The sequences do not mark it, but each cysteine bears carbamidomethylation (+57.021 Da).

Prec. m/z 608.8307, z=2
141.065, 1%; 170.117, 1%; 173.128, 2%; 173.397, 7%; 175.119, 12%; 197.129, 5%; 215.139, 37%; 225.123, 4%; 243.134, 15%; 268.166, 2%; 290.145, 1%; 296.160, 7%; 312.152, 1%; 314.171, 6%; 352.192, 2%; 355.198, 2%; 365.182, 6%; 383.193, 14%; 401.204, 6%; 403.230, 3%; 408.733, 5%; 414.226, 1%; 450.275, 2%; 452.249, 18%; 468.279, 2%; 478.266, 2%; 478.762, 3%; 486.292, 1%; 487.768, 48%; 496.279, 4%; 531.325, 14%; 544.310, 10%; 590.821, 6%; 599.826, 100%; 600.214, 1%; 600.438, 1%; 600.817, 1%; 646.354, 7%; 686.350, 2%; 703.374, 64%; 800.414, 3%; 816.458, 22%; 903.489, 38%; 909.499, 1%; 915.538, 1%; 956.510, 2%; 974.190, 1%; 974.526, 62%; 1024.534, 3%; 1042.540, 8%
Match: Q[+0.9840]IASIGDKLDR
Match confidence: very strong
Modified residues: deamidation on Q1
Calculated monoisotopic mass: 1215.6459 Da
Mass error: +0.8 ppm
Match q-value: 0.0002
Taxon: Ferrimicrobium acidiphilum
Order taken from the database: none
Ion assignments: {"175.119": "y1+", "290.145": "y2+", "403.230": "y3+", "531.325": "y4+", "646.354": "y5+", "703.374": "y6+", "352.192": "y6++", "816.458": "y7+", "408.733": "y7++", "903.489": "y8+", "452.249": "y8++", "974.526": "y9+", "487.768": "y9++", "544.310": "y10++", "243.134": "b2+", "314.171": "b3+", "401.204": "b4+", "1042.540": "b10+", "686.350": "y6-NH3+", "956.510": "y9-H2O+", "478.762": "y9-H2O++", "225.123": "b2-H2O+", "296.160": "b3-H2O+", "383.193": "b4-H2O+", "496.279": "b5-H2O+", "909.499": "b9-H2O+", "1024.534": "b10-H2O+", "215.139": "a2+", "599.826": "p-H2O++"}

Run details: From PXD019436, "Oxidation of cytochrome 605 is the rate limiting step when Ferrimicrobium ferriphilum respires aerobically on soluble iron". Species: Ferrimicrobium acidiphilum DSM 19497. Sample details: run type: fraction series; strain: DSM 19497; material: cells; fraction: basic reverse phase fraction 05. Enzymatic digestion was performed using trypsin. How were the spectra acquired? On Orbitrap Fusion, using HCD.